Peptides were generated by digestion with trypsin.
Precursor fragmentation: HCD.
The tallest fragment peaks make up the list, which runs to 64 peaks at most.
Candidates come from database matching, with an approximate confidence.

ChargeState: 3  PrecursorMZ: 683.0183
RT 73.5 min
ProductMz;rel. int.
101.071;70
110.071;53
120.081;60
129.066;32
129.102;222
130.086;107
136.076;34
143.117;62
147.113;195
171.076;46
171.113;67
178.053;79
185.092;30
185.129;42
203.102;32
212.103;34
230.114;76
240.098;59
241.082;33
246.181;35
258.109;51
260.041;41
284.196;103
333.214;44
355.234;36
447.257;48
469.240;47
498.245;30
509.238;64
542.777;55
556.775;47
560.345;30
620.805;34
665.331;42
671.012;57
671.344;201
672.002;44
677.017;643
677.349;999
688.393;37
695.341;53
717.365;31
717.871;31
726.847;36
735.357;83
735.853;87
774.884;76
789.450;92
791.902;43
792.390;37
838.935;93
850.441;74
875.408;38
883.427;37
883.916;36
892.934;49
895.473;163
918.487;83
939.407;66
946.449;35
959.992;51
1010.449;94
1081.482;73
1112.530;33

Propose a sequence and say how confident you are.
QELKDREMVETQINSVK
Confidence in the match: secure, 99%

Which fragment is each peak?
* 101.071 = a1
* 129.102 = y1-H2O
* 130.086 = y1-NH3
* 147.113 = y1
* 230.114 = a2
* 240.098 = b2-H2O
* 241.082 = b2-NH3
* 246.181 = y2
* 258.109 = b2
* 333.214 = y3
* 447.257 = y4
* 556.775 = b9-NH3(2+)
* 560.345 = y5
* 620.805 = b10-H2O(2+)
* 677.017 = precursor-H2O(3+)
* 677.349 = precursor-NH3(3+)
* 688.393 = y6
* 717.365 = y12(2+)
* 717.871 = y12(2+) isotope
* 735.357 = b12-H2O(2+)
* 735.853 = b12-NH3(2+)
* 774.884 = y13(2+)
* 789.450 = y7
* 791.902 = b13-H2O(2+)
* 792.390 = b13-NH3(2+)
* 838.935 = y14(2+)
* 892.934 = b15-NH3(2+)
* 895.473 = y15(2+)
* 918.487 = y8
* 959.992 = y16(2+)
* 1112.530 = b9-NH3